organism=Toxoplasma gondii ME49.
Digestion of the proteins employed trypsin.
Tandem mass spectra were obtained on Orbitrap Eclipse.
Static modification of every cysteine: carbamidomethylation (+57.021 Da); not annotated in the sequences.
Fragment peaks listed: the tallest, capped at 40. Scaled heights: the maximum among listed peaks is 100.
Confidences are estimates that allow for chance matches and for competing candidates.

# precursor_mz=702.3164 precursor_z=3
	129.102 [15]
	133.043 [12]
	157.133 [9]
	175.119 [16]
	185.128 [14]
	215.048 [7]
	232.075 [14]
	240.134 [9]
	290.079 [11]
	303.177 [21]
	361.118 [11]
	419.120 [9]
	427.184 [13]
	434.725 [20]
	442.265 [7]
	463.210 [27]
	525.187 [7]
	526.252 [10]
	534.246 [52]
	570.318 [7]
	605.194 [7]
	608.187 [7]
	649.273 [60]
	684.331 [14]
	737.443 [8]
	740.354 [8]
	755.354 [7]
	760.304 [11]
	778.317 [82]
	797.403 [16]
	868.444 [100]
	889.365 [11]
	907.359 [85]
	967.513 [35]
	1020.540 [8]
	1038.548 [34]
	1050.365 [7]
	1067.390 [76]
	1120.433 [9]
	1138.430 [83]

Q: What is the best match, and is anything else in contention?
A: LAEKPEEAVACEEDACGAR (very high)

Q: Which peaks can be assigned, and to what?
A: 133.04 = immonium C(cam), 157.13 = a2, 175.12 = y1, 185.13 = b2, 232.08 = int(AC), 290.08 = int(CE), 303.18 = y3, 361.12 = int(ACE), 427.18 = int(PEEA), 434.73 = b8++, 442.27 = b4, 463.21 = y4, 525.19 = y9-H2O++, 526.25 = int(PEEAV), 534.25 = y5, 649.27 = y6, 760.30 = y7-H2O, 778.32 = y7, 797.40 = b7, 868.44 = b8, 907.36 = y8, 967.51 = b9, 1020.54 = b10-H2O, 1038.55 = b10, 1050.37 = y9-NH3, 1067.39 = y9, 1138.43 = y10

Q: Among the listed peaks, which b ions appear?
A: b2, b4, b7, b8, b9 and b10.

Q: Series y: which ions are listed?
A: y1, y3, y4, y5, y6, y7, y8, y9 and y10.